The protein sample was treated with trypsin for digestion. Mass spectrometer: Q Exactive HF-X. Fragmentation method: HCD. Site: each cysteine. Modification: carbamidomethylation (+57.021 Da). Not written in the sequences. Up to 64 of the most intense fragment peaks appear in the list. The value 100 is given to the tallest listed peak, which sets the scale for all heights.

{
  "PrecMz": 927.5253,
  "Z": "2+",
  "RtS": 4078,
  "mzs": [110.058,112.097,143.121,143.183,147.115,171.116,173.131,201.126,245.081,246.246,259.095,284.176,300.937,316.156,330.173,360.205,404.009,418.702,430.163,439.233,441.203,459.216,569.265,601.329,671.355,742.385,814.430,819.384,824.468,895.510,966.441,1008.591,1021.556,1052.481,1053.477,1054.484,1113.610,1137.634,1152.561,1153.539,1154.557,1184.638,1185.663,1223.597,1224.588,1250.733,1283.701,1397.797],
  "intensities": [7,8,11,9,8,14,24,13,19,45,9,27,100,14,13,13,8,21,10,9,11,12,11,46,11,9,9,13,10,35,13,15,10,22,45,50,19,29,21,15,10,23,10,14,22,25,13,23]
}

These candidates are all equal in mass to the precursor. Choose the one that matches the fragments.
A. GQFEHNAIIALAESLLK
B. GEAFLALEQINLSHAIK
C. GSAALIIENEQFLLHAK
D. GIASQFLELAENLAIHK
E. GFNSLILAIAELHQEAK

Selected: D, GIASQFLELAENLAIHK.

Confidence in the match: secure
Matched peaks:
y8: 895.510
y10: 1137.634
y2: 284.176
y11: 1250.733
y12: 1397.797
y9: 1008.591
b2: 171.116
a2: 143.121
y7: 824.468
b5-H2O: 439.233
y1: 147.115